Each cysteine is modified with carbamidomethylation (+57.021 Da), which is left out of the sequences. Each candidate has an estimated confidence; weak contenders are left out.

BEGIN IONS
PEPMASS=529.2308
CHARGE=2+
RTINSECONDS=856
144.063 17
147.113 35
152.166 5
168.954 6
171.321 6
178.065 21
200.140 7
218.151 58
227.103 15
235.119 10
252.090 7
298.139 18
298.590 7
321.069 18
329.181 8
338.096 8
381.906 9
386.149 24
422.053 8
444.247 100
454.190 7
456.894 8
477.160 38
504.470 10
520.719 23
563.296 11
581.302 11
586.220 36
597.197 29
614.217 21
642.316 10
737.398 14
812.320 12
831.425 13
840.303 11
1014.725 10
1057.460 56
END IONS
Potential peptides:
- CCK[Formyl]HPEAK: 90%
Modifications: formylation on K3
Formula: C42H68N14O14S2
Monoisotopic mass: 1056.4481 Da
Backbone bonds with an ion: 5 of 7
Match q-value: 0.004
Protein match: Albumin (ALB, P02768)
Neutral mass: 1056.447 Da
Ions assigned: 147.113 -> y1 | 200.140 -> y2-H2O | 218.151 -> y2 | 227.103 -> int PE | 235.119 -> int HP | 298.139 -> int PEA | 321.069 -> b2 | 329.181 -> y3-H2O | 444.247 -> y4 | 454.190 -> int CK[Formyl]H | 477.160 -> b3 | 520.719 -> prec-NH3++ | 563.296 -> y5-H2O | 581.302 -> y5 | 586.220 -> a4 | 597.197 -> b4-NH3 | 614.217 -> b4 | 737.398 -> y6 | 812.320 -> a6 | 840.303 -> b6 | 1057.460 -> prec

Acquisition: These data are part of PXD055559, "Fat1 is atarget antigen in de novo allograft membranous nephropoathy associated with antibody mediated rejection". Organism: Homo sapiens. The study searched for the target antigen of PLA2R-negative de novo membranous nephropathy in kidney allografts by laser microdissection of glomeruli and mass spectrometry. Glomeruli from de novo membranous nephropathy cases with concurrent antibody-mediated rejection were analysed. Recorded for this sample: material: kidney allograft glomeruli (laser-microdissected, FFPE). Protein cleavage by trypsin. Instrument of acquisition: Q Exactive.